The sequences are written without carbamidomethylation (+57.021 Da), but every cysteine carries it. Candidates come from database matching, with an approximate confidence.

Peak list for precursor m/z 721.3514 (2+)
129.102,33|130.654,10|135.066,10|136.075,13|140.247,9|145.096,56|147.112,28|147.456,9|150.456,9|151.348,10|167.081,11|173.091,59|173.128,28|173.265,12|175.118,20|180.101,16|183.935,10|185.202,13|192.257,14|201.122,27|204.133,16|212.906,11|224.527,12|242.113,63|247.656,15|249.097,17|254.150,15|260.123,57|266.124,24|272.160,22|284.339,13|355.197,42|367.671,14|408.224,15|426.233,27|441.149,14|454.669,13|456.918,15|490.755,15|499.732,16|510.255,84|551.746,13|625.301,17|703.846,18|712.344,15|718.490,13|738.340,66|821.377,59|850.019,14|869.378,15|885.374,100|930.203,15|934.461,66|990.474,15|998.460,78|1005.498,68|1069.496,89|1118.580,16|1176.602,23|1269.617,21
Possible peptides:
#1 TASLAIM(+15.99)NNP(+15.99)SYK (confidence 70%)
#2 something else (confidence 30%)
Peak annotations: y1-H2O (129.10), immonium Y (136.08), a2 (145.10), y1 (147.11), b2 (173.09), int. SL-CO (173.13), int. SL (201.12), b3-H2O (242.11), int. ASL-H2O (254.15), b3 (260.12), int. ASL (272.16), b4-H2O (355.20), b5-H2O (426.23), y8++ (499.73), y4 (510.26), precursor-H2O++ (712.34), y6 (738.34), y7-CH4SO (821.38), y7 (885.37), y8-CH4SO (934.46), y8 (998.46), y9-CH4SO (1005.50), y9 (1069.50), y10-CH4SO (1118.58), y11 (1269.62)

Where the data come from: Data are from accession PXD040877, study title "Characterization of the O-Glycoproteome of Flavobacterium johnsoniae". Sample origin: Flavobacterium johnsoniae UW101. Digestion enzyme: trypsin. Recorded on Orbitrap Fusion Lumos.